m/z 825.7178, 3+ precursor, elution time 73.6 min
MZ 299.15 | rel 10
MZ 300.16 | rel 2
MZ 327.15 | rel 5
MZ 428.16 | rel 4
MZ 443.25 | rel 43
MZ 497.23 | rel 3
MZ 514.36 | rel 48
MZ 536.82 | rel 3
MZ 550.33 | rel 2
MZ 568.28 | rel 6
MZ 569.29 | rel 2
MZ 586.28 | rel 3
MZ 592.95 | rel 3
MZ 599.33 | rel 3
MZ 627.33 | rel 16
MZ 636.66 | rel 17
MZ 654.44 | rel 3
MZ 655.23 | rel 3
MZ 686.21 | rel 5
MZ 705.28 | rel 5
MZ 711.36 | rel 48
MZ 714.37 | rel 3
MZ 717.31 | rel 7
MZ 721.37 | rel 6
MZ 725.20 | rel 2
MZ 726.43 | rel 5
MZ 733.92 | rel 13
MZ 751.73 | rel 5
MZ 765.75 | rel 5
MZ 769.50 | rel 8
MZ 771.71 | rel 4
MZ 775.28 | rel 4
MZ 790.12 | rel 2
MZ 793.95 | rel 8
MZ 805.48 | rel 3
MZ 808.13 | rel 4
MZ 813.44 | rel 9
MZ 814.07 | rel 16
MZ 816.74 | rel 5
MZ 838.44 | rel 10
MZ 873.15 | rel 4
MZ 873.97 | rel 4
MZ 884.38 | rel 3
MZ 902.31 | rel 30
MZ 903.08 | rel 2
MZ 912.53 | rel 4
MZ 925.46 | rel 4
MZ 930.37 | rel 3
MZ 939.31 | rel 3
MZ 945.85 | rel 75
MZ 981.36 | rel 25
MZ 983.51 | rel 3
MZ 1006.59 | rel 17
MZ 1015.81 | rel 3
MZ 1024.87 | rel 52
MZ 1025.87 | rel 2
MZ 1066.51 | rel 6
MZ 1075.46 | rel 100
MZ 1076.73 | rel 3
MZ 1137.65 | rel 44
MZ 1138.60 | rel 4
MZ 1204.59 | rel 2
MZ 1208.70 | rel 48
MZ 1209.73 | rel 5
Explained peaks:
599.33  y4
714.37  y5 +D
636.66  y8++ +SLK(tmt)
902.31  y13++
945.85  y14++ +S
981.36  y15++ +A
1024.87  y16++ +S
1075.46  y17++ +T
327.15  b2 +YY
428.16  b3 +T
586.28  b5 +SA
1204.59  b11
497.23  b4-H2O
568.28  b5-H2O
655.23  b6-H2O
299.15  a2
569.29  b5-H2O 13C
Proposed peptide: YYTSASGDEMVSLK(tmt)DYC(cam)TR
Reliability: 99%
Modified residues: a TMT 6/10/11-plex tag on K14 and carbamidomethylation on C17; Monoisotopic mass: 2474.1297 Da; Intensity explained: 43%; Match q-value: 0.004; From protein: Heat shock protein HSP 90-alpha (HSP90AA1, P07900); Protein positions: 465-483; Measured neutral mass: 2474.132 Da

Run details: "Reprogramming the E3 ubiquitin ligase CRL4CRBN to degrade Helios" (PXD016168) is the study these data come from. The sample under study is from Homo sapiens. The sample: run type: fraction series; strain: Jurkat; material: cells; health: T-cell acute lymphoblastic leukemia cell line; time: 4 hours; tmt channels: vehicle (DMSO) x3, ALV1 1 µM, ALV2 1 µM; fraction: 9. Cleaved with trypsin. The mass spectrometer used was Orbitrap Fusion Lumos, with CID as the fragmentation method. Fragments were measured at unit resolution, so match them within 0.5 m/z.